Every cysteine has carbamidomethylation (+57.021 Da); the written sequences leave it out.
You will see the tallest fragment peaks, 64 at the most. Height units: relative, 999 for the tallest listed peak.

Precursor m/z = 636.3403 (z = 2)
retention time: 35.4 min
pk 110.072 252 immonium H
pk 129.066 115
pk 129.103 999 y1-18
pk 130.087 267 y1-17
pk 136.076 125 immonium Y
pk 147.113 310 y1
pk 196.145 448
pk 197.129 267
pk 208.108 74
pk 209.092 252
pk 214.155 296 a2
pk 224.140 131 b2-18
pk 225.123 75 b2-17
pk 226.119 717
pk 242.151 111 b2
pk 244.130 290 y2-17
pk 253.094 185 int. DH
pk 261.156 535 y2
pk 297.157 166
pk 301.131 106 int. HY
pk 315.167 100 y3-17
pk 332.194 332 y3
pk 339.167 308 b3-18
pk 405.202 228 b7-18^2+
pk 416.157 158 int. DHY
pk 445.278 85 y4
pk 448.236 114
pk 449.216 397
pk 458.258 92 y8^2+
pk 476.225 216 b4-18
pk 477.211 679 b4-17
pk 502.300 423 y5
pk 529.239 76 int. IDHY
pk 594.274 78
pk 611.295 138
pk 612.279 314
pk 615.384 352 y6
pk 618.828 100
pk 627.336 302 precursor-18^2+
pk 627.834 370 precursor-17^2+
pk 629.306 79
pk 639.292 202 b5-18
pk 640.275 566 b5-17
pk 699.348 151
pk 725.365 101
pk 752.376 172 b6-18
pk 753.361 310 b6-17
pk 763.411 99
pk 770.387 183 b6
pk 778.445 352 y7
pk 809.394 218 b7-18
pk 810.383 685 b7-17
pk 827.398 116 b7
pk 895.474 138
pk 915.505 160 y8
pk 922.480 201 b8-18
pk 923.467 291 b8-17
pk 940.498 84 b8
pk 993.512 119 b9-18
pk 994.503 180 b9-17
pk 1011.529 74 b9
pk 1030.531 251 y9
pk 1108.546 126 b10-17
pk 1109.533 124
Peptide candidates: {"QIDHYLGLANK": "99%"}
Formula: C57H90N16O17
Calculated mass: 1270.6670 Da
Precursor mass error: -0.7 ppm
Share of listed intensity explained: 75%
Cleavages seen: 9 of 10
Protein match: Reticulon-4 (RTN4, Q9NQC3)

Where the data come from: The biological source of the sample is Homo sapiens. Fragmentation was done with HCD.